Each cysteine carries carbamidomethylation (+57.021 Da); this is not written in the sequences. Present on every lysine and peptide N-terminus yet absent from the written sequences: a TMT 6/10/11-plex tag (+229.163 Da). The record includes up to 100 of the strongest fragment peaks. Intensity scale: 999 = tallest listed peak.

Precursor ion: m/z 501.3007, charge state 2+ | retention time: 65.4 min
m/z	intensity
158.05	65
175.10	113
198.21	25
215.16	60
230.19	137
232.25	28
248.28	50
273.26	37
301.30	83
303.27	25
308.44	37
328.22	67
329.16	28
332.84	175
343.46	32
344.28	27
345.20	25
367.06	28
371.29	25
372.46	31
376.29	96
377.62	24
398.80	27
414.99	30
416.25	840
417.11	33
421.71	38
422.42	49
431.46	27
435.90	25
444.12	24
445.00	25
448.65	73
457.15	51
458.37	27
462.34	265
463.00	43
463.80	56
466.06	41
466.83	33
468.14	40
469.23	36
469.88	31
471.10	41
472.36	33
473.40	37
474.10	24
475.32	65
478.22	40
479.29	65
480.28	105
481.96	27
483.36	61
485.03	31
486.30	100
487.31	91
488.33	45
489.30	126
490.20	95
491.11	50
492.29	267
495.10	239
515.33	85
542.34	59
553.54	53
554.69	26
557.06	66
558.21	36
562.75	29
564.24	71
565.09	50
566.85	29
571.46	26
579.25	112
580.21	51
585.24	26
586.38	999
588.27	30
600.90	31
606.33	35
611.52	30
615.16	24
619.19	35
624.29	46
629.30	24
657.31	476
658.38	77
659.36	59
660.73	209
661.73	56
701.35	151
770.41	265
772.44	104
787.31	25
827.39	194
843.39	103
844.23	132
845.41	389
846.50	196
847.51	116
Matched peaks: y1 at 175.10, y6 at 586.38, y7 at 701.35, b1 at 301.30, b3 at 515.33, b5 at 657.31, b6 at 770.41, b7 at 827.39, y1-NH3 at 158.05, y3-NH3 at 328.22, a1 at 273.26, y4 or b2 at 416.25, y5 or a3 at 487.31, precursor-H2O++ at 492.29, b5 isotope at 658.38
Peptide matches:
  ADVAALGR (prob. 99%)
Modified residues: only the fixed ones | Error: +0.0 ppm | Explained intensity: 42% | Bond coverage: 6 of 7 | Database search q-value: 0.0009 | From protein: Exportin-1/Importin-beta-like domain-containing protein (PAPYR_7513, A0ABQ8UFC4) | Location: 1152-1159 | Measured neutral mass: 1000.587 Da | Residues whose order the peaks leave open: none

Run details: The sample was obtained from Paratrimastix pyriformis. Experimental condition: material: cells; tmt channels: differential centrifugation subcellular fractions (LOPIT). The sample was digested using trypsin. Measured on Orbitrap Fusion (CID). Fragment tolerance: 0.5 m/z.